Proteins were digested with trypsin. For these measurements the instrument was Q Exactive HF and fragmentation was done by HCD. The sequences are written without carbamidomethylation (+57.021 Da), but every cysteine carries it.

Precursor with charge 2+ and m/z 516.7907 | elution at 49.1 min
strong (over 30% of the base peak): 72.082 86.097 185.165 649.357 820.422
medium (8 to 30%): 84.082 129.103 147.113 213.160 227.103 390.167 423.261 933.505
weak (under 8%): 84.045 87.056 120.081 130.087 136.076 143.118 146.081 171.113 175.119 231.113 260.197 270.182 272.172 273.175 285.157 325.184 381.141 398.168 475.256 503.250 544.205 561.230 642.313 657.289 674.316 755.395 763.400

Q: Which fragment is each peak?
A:
ion	m/z
y1	147.113
y2	260.197
y3	423.261
y5	649.357
y5 2+	325.184
y6	763.400
y7	820.422
y8	933.505
b2	213.160
b3	270.182
y1-H2O	129.103
y1-NH3	130.087
a2	185.165
internal-LG-CO	143.118
internal-LG	171.113
internal-PE	227.103
internal-LGN	285.157
internal-PEY	390.167
internal-GNPE	398.168
internal-PEYL	503.250
immonium V	72.082
immonium E-H2O	84.045
immonium K-NH3	84.082
immonium L/I	86.097
immonium N	87.056
immonium Y	136.076

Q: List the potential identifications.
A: VLGNPEYLK
Chance of being right: 99%

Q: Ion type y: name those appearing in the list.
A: y1, y2, y3, y5, y6, y7 and y8.